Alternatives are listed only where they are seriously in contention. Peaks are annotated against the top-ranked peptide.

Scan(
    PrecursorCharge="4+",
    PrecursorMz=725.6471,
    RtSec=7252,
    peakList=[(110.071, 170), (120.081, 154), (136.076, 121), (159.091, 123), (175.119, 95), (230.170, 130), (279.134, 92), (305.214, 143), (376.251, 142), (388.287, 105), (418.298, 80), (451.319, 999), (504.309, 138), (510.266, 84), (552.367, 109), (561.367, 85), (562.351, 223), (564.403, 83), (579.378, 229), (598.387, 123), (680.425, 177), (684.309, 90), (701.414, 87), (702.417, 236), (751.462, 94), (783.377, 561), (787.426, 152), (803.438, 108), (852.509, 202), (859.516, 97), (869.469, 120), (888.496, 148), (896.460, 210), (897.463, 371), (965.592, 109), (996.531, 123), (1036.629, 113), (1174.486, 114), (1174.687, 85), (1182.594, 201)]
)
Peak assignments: y1+ = 451.319 | y2+ = 579.378 | y3+ = 680.425 | y4+ = 751.462 | y5+ = 852.509 | y6+ = 965.592 | y7+ = 1036.629 | y14++ = 888.496 | b7+ = 783.377 | b8+ = 896.460 | y2-H2O+ = 561.367 | y2-NH3+ = 562.351 | H immonium = 110.071 | F immonium = 120.081 | intact tag = 305.214
Call: VIHDNFGIVEGLMTTVHAITATQK(+304.21)
Estimated confidence: probable
Modified residues: a TMTpro tag on K24 | Chemical formula: C123[13C]7H212N32[15N]2O38S | Calculated monoisotopic mass: 2898.5598 Da | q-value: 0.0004 | Precursor neutral mass: 2898.559 Da

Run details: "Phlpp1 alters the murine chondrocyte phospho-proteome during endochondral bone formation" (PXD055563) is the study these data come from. The material is from Mus musculus. Experimental condition: material: chondrocytes; extract: total protein (unenriched); fraction: 01. Proteins were cut into peptides with trypsin. The experiment used Orbitrap Fusion Lumos as its mass spectrometer.